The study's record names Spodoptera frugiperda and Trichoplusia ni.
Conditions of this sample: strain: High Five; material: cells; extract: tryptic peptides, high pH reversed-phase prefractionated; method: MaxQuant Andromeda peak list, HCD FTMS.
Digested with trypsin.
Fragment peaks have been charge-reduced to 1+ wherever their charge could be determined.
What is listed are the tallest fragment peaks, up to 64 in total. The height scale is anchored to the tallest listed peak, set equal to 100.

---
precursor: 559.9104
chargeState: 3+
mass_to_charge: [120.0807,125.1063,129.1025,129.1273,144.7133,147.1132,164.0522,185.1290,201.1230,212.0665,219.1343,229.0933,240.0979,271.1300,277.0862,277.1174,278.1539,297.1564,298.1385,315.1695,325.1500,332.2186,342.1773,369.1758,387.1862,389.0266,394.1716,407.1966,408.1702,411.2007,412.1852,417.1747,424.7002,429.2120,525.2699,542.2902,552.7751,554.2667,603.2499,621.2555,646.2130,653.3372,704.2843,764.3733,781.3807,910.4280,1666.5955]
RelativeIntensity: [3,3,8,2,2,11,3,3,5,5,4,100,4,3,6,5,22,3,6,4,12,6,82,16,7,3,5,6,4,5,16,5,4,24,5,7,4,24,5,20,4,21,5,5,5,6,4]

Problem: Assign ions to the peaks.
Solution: 147.11 [y1] | 278.15 [y2] | 407.20 [y3] | 554.27 [y4] | 653.34 [y5] | 910.43 [y7] | 621.26 [b5] | 129.10 [y1-H2O] | 764.37 [y6-NH3] | 603.25 [b5-H2O] | 120.08 [imm F]

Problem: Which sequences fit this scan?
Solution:
- KM[Oxidation]ESEM[Oxidation]EQVFEMK, 0.99

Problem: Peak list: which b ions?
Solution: b5.

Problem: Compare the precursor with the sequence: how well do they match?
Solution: -0.1 ppm, based on a calculated m/z of 559.9105.

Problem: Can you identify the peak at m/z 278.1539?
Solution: That peak, m/z 278.1539, is y2: the last 2 residues (MK), charge 1+.

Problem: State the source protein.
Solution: Septin-7 isoform X1 (LOC118274980, A0A9R0EYD4, Spodoptera frugiperda), residues 609 to 621; the same sequence is also encoded elsewhere (other genes: 2).